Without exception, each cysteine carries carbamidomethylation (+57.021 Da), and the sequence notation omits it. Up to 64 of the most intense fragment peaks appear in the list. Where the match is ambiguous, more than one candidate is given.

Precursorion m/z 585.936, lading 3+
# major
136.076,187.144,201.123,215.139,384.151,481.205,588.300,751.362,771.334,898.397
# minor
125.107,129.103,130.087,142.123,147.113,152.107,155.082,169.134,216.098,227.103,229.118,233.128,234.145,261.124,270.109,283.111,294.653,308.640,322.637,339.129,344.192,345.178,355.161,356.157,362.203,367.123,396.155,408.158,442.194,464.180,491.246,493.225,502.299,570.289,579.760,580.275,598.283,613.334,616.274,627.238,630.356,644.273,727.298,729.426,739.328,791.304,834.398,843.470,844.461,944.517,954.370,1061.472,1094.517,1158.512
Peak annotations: 147.11 -> y1 +K, 234.15 -> y2 +S, 362.20 -> y3 +Q, 491.25 -> y4 +E, 588.30 -> y5 +P, 294.65 -> y5 2+, 751.36 -> y6 +Y, 898.40 -> y7 +M(ox), 1158.51 -> y9 +PY, 579.76 -> y9 2+, 771.33 -> y13 2+, 215.14 -> b2 +LT, 598.28 -> b6, 129.10 -> y1-H2O, 130.09 -> y1-NH3, 344.19 -> y3-H2O, 345.18 -> y3-NH3, 570.29 -> y5-H2O, 834.40 -> y7-CH4SO, 1094.52 -> y9-CH4SO, 580.28 -> b6-H2O, 187.14 -> a2, 155.08 -> internal-PG, 216.10 -> internal-QS, 227.10 -> internal-PE, 233.13 -> internal-PY-CO, 261.12 -> internal-PY, 270.11 -> internal-PGD, 355.16 -> internal-PEQ, 384.15 -> internal-PGDN, 408.16 -> internal-PYM(ox), 442.19 -> internal-PEQS, 481.21 -> internal-PGDNP, 136.08 -> imm(Y)
Candidate: LTPGDNPYM(ox)YPEQSK
Certainty: 0.99
Modifications: oxidation on M9; Theoretical neutral mass: 1754.7822 Da; Explained intensity: 67%; Backbone bonds with an ion: 9 of 14; Species: Homo sapiens; Stretches of unproven order: L1-T2, P3-N6, P7-Y8

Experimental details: The sample under study is from Homo sapiens. The peptides come from proteins digested with trypsin. The data were collected using HCD fragmentation.